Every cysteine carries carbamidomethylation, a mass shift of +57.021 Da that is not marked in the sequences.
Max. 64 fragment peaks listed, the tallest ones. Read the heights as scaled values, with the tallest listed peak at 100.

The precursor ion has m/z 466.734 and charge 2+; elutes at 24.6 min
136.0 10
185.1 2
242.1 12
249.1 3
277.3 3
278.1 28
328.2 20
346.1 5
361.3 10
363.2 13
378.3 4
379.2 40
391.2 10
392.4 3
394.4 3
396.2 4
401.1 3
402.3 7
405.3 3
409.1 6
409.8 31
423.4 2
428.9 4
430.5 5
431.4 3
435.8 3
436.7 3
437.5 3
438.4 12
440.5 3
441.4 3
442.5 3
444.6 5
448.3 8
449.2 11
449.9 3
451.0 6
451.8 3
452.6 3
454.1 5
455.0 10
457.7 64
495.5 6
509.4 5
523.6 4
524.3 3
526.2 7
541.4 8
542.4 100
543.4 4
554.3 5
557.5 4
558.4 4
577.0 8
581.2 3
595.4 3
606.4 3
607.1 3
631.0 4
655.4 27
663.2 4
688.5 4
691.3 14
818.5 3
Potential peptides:
1. GGYLYHGR(+10), very strong
PTMs: a heavy SILAC label on R8 | Theoretical neutral mass: 931.4540 Da | Share of listed intensity explained: 68% | Bond coverage: 7 of 7 | Protein match: Large ribosomal subunit protein uL18 (rplR, A6QJ76) | Protein positions: 97-104 | Residues the ladder does not order: none
Fragment assignments: 136.0 imm Y, 185.1 y1, 242.1 y2, 278.1 b3, 328.2 y5(2+), 361.3 y3-H2O, 363.2 a4, 379.2 y3, 391.2 b4, 392.4 b4 13C, 409.8 y6(2+), 438.4 y7(2+), 457.7 p-H2O(2+), 542.4 y4, 543.4 y4 13C, 554.3 b5, 655.4 y5, 691.3 b6, 818.5 y6

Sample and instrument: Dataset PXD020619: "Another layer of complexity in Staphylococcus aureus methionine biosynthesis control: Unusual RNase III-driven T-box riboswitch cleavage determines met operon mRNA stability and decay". The sample originates from Staphylococcus aureus subsp. aureus str. Newman. Protease: trypsin. The method of fragmentation was CID. Fragment tolerance: 0.5 m/z.